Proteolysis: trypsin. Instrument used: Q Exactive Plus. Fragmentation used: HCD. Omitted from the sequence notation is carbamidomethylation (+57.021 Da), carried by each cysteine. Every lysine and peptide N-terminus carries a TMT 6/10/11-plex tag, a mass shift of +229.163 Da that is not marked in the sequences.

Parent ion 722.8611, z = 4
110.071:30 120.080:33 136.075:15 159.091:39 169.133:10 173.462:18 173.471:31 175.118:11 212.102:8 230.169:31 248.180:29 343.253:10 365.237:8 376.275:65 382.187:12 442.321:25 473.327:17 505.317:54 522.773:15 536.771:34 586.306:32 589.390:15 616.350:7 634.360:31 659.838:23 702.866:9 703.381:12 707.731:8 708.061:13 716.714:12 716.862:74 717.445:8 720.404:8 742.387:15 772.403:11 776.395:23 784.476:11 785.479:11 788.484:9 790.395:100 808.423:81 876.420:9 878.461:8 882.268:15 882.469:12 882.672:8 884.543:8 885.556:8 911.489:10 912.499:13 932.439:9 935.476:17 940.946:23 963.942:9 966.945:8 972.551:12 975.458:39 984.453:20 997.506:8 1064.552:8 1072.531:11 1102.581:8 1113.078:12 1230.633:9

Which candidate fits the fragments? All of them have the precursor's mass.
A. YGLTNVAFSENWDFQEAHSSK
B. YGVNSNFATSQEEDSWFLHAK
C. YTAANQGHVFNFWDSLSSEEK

C, sequence YTAANQGHVFNFWDSLSSEEK.

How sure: confident
Ions assigned: {"790.40": "b12++", "808.42": "y5", "716.86": "b11++", "376.28": "y1", "505.32": "y2", "975.46": "b15-H2O++", "159.09": "Imm-W", "536.77": "b8++", "120.08": "Imm-F", "586.31": "b9++", "634.36": "y3", "230.17": "cleaved tag", "110.07": "Imm-H", "940.95": "b14++", "659.84": "b10++", "984.45": "b15++", "935.48": "b7", "136.08": "Imm-Y", "703.38": "y4-H2O", "1072.53": "b8", "932.44": "b14-NH3++", "878.46": "b6", "365.24": "a1", "616.35": "y3-H2O"}